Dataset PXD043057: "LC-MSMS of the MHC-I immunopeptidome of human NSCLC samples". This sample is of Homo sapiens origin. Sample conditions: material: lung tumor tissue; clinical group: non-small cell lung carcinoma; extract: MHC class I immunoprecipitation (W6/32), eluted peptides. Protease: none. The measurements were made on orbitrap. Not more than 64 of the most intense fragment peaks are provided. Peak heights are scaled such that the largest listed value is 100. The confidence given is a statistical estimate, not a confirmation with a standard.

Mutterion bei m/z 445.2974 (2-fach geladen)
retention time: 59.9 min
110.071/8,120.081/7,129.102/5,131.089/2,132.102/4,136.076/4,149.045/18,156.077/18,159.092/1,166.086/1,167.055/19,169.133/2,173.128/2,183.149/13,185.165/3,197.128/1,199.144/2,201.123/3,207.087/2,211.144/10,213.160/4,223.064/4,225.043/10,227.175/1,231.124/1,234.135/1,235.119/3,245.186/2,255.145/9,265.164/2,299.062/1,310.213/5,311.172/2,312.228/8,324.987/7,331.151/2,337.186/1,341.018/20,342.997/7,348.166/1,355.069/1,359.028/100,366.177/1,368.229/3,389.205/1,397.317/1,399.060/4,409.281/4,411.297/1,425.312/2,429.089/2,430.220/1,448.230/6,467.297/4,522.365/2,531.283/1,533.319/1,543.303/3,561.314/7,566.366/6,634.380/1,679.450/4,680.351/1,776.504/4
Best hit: LPLVVIVH
Probability: 0.99
Close rivals: -
Chemical formula: C44H76N10O9 | Calculated mass: 888.5797 Da | Share of listed intensity explained: 27% | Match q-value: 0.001 | Neutral mass: 888.580 Da | Order not shown by the fragments: none
Matched peaks: 110.07 -> Imm-H, 156.08 -> y1, 183.15 -> a2, 211.14 -> b2, 255.15 -> y2, 310.21 -> internal PLV, 312.23 -> internal LVV, 368.23 -> y3, 409.28 -> internal PLVV, 411.30 -> internal VVIV, 425.31 -> internal LVVI, 467.30 -> y4, 522.37 -> b5, 566.37 -> y5, 679.45 -> y6, 776.50 -> y7